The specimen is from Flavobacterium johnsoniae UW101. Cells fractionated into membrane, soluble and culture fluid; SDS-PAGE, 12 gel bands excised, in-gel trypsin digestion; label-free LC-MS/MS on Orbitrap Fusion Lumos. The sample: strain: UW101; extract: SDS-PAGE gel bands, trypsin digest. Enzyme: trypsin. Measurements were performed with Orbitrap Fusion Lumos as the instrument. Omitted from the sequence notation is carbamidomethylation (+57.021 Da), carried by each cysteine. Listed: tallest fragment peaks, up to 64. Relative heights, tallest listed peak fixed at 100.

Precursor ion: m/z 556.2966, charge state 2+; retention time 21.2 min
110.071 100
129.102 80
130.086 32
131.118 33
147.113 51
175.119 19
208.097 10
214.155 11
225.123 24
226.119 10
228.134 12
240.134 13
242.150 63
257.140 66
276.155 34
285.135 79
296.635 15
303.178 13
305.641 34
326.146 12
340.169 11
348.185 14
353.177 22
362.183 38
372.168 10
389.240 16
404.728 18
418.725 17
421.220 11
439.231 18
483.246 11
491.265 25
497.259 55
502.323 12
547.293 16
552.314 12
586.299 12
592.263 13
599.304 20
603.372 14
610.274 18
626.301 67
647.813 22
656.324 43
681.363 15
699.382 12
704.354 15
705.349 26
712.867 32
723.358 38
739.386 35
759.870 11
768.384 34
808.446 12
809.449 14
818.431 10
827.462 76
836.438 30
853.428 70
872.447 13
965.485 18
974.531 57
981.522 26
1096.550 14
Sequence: HFSHTLIEK
Confidence in the match: very strong
Modifications: none; Molecular formula: C51H78N14O14; Calculated monoisotopic mass: 1110.5822 Da; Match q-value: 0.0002; Taxon: Flavobacterium johnsoniae
Ion assignments: imm. H 110.07 | y1-H2O 129.10 | b2 285.14 | y7 827.46 | a2 257.14 | y8 974.53 | y1 147.11 | b6 2+ 362.18 | b6 723.36 | b5 2+ 305.64 | y2 276.16 | y1-NH3 130.09 | b7 836.44 | b6-H2O 705.35 | b6-H2O 2+ 353.18 | b8 965.49 | internal-SHTL 439.23 | b5 610.27 | b7 2+ 418.73 | y3 389.24 | parent-H2O 2+ 547.29 | b5-H2O 2+ 296.64 | y7-H2O 809.45 | y5 603.37 | b5-H2O 592.26 | internal-SHT 326.15 | y4 502.32 | a7 808.45 | b8 2+ 483.25 | b3 372.17 | b7-H2O 818.43